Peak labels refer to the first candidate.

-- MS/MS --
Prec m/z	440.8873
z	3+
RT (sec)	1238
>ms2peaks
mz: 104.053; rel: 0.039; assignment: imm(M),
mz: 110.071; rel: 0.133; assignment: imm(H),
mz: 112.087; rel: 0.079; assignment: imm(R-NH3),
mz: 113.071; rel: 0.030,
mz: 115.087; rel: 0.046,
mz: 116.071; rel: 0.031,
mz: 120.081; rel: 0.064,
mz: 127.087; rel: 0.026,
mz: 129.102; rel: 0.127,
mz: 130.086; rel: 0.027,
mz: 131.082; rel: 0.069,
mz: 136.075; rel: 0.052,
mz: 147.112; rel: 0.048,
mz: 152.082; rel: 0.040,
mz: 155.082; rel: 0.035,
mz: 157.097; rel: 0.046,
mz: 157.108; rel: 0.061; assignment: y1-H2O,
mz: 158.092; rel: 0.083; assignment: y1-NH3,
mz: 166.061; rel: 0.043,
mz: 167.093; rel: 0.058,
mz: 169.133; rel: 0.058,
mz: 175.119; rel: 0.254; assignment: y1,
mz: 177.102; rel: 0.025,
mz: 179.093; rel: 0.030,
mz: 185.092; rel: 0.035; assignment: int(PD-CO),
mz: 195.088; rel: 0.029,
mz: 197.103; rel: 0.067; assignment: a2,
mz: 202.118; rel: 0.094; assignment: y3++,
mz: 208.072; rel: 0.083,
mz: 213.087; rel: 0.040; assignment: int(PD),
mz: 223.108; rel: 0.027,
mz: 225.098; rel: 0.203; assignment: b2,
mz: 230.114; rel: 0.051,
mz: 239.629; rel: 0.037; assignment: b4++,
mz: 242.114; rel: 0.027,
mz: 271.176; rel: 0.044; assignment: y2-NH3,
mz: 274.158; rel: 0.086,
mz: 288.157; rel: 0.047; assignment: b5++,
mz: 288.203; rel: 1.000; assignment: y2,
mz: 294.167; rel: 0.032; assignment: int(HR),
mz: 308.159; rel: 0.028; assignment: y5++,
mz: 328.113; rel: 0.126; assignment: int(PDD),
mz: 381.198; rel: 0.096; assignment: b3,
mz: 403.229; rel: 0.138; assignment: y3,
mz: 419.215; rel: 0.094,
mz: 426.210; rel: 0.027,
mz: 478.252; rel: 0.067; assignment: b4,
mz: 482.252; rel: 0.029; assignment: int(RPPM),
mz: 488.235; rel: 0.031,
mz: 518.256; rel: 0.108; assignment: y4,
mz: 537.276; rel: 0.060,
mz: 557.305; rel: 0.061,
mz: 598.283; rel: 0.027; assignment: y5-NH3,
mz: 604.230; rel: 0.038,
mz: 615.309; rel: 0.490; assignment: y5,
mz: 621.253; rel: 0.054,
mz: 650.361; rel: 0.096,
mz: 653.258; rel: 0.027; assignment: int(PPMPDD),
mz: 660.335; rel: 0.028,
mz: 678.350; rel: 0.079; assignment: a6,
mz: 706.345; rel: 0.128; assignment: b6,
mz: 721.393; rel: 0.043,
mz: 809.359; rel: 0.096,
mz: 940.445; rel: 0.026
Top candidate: SHRPPMPDDLR
Posterior probability: 99%
Alternative assignments: none close
Modified residues: none
Mass error: -0.3 ppm
Share of listed intensity explained: 66%
Protein: DNA polymerase I (polA, P00582)
Position in protein: 79-89
Neutral mass: 1319.640 Da
Residues whose order the peaks leave open: S1-H2

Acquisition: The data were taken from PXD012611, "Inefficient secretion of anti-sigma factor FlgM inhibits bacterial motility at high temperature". Species: Escherichia coli. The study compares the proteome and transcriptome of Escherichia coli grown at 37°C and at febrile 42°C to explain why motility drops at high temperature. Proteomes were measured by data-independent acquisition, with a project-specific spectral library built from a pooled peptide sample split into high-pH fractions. Sample details: run type: fraction series; material: cells; pool: peptides of all growth temperatures (37°C and 42°C); extract: high pH reversed-phase peptide fraction. Proteins were digested with trypsin. Instrument of acquisition: Q Exactive.